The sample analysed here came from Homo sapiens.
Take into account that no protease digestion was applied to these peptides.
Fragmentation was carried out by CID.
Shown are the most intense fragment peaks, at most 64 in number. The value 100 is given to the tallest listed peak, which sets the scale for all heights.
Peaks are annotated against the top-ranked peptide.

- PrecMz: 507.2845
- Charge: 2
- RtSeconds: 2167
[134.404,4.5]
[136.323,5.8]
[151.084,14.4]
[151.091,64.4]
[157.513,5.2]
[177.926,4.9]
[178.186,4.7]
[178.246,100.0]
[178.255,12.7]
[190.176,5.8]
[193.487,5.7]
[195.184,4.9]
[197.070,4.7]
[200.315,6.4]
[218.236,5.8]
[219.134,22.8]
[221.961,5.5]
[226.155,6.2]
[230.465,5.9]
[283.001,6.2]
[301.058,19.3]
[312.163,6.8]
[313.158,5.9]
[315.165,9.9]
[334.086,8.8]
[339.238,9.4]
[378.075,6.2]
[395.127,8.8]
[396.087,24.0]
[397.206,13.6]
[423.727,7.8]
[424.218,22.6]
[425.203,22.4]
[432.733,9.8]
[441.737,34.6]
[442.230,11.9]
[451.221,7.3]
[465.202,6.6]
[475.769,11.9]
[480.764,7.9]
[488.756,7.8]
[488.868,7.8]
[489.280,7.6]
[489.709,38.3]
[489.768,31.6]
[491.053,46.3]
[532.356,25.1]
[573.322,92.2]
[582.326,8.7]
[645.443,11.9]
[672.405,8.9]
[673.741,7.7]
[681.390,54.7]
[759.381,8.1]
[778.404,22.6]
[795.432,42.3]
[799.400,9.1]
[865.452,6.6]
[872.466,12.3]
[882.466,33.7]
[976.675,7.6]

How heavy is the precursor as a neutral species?
First m/z − 1.00728, then × 2: 1012.554 Da.

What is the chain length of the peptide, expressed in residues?
Number of residues: 9.

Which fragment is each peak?
219.134  y(2)
226.155  b(2)
315.165  y(3)-18
339.238  b(3)
432.733  b(8)-18^2+
441.737  b(8)^2+
582.326  b(5)
681.390  b(6)
778.404  b(7)-17
795.432  b(7)
882.466  b(8)

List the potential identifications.
KPIQDVNSL (confidence 0.99)

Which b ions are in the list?
b2, b3, b5, b6, b7 and b8.

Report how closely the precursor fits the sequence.
theoretical_mz=507.2849; error=-0.9 ppm.

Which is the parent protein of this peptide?
Lysine-specific demethylase 3A (KDM3A, Q9Y4C1), residues 148 to 156.